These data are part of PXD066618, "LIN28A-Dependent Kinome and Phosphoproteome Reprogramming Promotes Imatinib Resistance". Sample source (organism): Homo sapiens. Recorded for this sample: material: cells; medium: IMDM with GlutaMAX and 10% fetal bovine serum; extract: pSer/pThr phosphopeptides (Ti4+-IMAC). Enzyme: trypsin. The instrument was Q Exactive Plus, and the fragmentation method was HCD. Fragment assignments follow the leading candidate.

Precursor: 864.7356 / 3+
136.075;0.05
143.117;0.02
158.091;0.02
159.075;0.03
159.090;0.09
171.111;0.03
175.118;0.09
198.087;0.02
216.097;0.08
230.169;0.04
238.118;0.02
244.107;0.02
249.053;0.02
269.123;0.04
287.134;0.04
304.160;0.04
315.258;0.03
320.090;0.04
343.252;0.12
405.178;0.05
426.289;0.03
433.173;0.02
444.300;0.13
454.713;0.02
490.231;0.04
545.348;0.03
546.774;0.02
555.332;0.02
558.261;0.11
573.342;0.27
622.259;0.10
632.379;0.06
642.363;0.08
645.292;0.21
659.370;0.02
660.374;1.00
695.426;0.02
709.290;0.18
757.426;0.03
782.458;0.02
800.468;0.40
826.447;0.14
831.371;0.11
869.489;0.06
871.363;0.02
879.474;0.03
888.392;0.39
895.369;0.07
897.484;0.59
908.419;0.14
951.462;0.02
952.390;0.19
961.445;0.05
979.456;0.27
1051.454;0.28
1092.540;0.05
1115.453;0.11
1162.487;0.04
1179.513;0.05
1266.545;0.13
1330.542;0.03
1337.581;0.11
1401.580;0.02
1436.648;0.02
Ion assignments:
175.118	y1 +R
304.160	y2 +E
622.259	y5 +GNM[Oxidation]
709.290	y6 +S
895.369	y7 +W
952.390	y8 +G
1115.453	y9 +Y
1330.542	y11 +SQ
1401.580	y12 +A
343.252	b1 +[TMT6plex]-L
444.300	b2 +T
573.342	b3 +E
660.374	b4 +S
757.426	b5 +P
908.419	b6 +C[Trioxidation]
979.456	b7 +A
1092.540	b8 +L
158.091	y1-NH3
287.134	y2-NH3
558.261	y5-CH4SO
645.292	y6-CH4SO
831.371	y7-CH4SO
888.392	y8-CH4SO
1051.454	y9-CH4SO
1179.513	y10-CH4SO
1266.545	y11-CH4SO
1337.581	y12-CH4SO
1436.648	y13-CH4SO
426.289	b2-H2O
555.332	b3-H2O
642.363	b4-H2O
961.445	b7-H2O
315.258	a1
545.348	a3
632.379	a4
951.462	a7
143.117	internal VA-CO
159.075	internal AS
171.111	internal VA
198.087	internal SQ-H2O
216.097	internal SQ
244.107	internal GW
249.053	internal PC[Trioxidation]
320.090	internal PC[Trioxidation]A
433.173	internal PC[Trioxidation]AL
136.075	imm(Y)
159.090	imm(W)
230.169	whole tag
Sequence: [TMT6plex]-LTESPC[Trioxidation]ALVASQYGWSGNM[Oxidation]ER [0.90]
Modifications: a TMT 6/10/11-plex tag on the N-terminus, trioxidation on C6 and oxidation on M19
Formula: C106[13C]4H171N28[15N]O39S2
Precursor mass error: +0.6 ppm
Share of listed intensity explained: 77%
Bond coverage: 17 of 20
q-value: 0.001
Source protein: Endoplasmin (HSP90B1, P14625)
Location: 640-660
Taxon: Homo sapiens
Residues the ladder does not order: S11-Q12, G17-M19